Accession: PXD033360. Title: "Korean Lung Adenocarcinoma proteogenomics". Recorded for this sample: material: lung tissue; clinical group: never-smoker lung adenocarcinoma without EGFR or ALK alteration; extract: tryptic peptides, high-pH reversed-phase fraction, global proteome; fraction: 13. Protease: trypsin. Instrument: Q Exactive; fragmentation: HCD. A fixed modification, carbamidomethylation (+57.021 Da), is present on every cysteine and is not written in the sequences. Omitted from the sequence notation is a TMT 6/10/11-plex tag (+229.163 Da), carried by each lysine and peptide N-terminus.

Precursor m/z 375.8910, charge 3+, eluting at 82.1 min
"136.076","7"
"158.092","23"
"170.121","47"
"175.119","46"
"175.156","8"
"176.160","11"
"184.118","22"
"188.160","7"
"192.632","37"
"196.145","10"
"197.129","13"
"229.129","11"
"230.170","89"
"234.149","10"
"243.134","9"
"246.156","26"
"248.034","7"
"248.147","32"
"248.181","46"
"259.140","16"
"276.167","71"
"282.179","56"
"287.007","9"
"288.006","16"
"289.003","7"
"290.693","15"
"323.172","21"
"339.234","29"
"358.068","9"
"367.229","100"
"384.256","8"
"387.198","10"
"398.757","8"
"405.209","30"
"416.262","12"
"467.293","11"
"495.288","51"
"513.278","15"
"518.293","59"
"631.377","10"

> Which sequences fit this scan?
HQILQ(+0.98)TR
Match confidence: confident
Other contenders: none

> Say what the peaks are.
158.092  y1-NH3
175.119  y1
184.118  b1++
230.170  intact tag
243.134  internal-LQ(+0.98)
248.147  b2++
259.140  y2-NH3
276.167  y2
339.234  a1
367.229  b1
387.198  y3-H2O
405.209  y3
467.293  a2
495.288  b2
518.293  y4
631.377  y5

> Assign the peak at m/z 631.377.
m/z 631.377 is identified as y5, representing the last 5 residues (ILQTR), charge 1+.

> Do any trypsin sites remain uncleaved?
Zero.

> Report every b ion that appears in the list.
b1 and b2.

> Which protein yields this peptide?
Pulmonary surfactant-associated protein A1 (SFTPA1, Q8IWL2), residues 116 to 122; it is shared, with other genes numbering 1.